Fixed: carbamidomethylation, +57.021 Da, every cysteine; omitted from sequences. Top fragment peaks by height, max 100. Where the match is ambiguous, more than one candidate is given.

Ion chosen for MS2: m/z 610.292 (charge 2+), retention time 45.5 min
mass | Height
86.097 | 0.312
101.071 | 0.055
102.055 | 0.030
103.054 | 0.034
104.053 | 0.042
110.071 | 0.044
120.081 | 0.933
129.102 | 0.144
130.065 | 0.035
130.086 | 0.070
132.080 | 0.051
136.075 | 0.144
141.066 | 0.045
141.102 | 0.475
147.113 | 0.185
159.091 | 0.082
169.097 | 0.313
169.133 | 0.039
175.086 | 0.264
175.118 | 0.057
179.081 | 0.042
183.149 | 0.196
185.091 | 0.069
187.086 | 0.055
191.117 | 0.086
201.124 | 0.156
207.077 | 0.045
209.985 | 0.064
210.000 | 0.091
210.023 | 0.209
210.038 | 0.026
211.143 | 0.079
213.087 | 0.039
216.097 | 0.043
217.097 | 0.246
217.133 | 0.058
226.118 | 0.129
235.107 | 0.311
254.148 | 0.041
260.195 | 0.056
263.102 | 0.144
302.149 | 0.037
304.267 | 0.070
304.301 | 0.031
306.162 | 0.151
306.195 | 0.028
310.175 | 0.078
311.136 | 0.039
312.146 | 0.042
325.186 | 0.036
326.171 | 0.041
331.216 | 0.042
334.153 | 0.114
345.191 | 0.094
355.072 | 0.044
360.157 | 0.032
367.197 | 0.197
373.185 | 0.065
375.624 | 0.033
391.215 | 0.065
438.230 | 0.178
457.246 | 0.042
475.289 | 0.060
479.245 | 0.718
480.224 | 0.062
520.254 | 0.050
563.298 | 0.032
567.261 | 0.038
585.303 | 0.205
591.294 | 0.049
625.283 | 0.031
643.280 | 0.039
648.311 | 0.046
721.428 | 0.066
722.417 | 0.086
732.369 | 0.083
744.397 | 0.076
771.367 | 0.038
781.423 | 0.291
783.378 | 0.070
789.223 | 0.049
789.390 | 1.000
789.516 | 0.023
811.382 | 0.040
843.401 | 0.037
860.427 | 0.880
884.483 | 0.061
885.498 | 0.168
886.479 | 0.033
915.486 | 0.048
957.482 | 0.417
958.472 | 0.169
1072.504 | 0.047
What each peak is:
ion	m/z
Imm-F	120.081
y1-H2O	129.102
y1-NH3	130.086
Imm-Y	136.075
internal-PA-CO	141.102
y1	147.113
internal-PA	169.097
internal-DP-CO	185.091
internal-DP	213.087
internal-PAG	226.118
a2	235.107
b2	263.102
y2	310.175
b3	360.157
y3	367.197
internal-PAGF	373.185
y4	438.230
y9++	479.245
internal-PAGFF	520.254
y5	585.303
internal-PAGFFA	591.294
y6	732.369
y7	789.390
y8-NH3	843.401
y8	860.427
y9	957.482
y10	1072.504
First choice: FDPAGFFAGYK
How sure: 0.99
PTMs: none
Matched intensity: 58%
From protein: Putative proteasome subunit alpha1 (TGGT1_242290, A0A125YL90)
Precursor neutral mass: 1218.569 Da

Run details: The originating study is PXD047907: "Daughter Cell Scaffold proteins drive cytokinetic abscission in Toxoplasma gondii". The sample originates from Toxoplasma gondii GT1. Sample conditions: material: tachyzoites. Protease: trypsin. Analysis was carried out on Q Exactive.